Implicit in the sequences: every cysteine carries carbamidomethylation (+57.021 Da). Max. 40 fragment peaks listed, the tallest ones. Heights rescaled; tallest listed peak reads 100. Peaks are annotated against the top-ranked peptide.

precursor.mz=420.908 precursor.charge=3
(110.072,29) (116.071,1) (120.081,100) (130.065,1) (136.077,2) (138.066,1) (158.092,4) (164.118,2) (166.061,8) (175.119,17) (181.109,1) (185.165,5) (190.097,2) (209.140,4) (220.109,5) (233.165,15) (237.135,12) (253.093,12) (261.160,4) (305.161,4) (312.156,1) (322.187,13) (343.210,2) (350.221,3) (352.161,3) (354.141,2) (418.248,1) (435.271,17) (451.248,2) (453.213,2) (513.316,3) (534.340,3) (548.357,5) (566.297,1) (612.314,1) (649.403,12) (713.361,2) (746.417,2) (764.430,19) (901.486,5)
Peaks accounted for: 175.119 [y1+] | 322.187 [y2+] | 435.271 [y3+] | 548.357 [y4+] | 649.403 [y5+] | 764.430 [y6+] | 901.486 [y7+] | 451.248 [y7++] | 261.160 [b2+] | 612.314 [b5+] | 713.361 [b6+] | 158.092 [y1-NH3+] | 305.161 [y2-NH3+] | 418.248 [y3-NH3+] | 746.417 [y6-H2O+] | 233.165 [a2+] | 209.140 [int VH-CO] | 237.135 [int VH] | 253.093 [int HD] | 350.221 [int LVH] | 352.161 [int VHD] | 354.141 [int HDT] | 453.213 [int VHDT] | 110.072 [Imm-H] | 120.081 [Imm-F]
Rank 1: FLVHDTLLFR, 99%
Mods: none
Elemental formula: C61H93N15O14
Calculated mass: 1259.7026 Da
Share of listed intensity explained: 88%
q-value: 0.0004
Observed mass: 1259.702 Da

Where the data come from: Proteins were digested with trypsin. Instrument | Q Exactive.